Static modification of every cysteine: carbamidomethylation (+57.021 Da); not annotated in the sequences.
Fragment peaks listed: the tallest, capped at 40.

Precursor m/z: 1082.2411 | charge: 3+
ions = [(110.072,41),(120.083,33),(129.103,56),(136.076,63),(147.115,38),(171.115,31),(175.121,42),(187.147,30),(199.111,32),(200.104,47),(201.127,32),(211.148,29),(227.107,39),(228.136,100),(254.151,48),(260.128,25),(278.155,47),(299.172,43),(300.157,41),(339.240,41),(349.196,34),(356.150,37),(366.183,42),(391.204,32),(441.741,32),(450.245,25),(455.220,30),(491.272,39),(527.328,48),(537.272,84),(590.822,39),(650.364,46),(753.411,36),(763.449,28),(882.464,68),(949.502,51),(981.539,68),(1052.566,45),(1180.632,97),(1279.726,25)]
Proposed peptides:
  KPISTPEEVAQVATISANGDSSIGELISTAMK [probable, 90%]
Modifications: none
Calculated mass: 3243.6544 Da
Precursor error: +14.5 ppm
Backbone bonds with an ion: 16 of 31
Precursor neutral mass: 3243.701 Da
Fragment matches: y1 at 147.115, y2 at 278.155, y3 at 349.196, y4 at 450.245, y5 at 537.272, y6 at 650.364, y7 at 763.449, y9 at 949.502, b3 at 339.240, b5 at 527.328, b7 at 753.411, b8 at 882.464, b8^2+ at 441.741, b9 at 981.539, b9^2+ at 491.272, b10 at 1052.566, b11 at 1180.632, b11^2+ at 590.822, b12 at 1279.726, y1-18 at 129.103, int. VA at 171.115, int. TP at 199.111, int. AQ at 200.104, int. IS at 201.127, int. PI at 211.148, int. PE at 227.107, int. QV at 228.136, int. STA at 260.128, int. EVA at 300.157, int. PEE at 356.150, int. PEEV at 455.220

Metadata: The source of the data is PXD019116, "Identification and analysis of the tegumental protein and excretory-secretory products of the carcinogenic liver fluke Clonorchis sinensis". The study's record names Rattus norvegicus and Clonorchis sinensis. Proteome characterisation of adult Clonorchis sinensis liver flukes, a carcinogenic parasite, to find excretory-secretory products, tegument proteins and outer surface proteins. Three fractions were each analysed once: 6-h culture supernatant, sequentially extracted tegument, and surface-biotinylated proteins purified by streptavidin. Sample conditions: time: adult stage. Protease for the digest: trypsin. Analysis was carried out on LTQ Orbitrap Elite.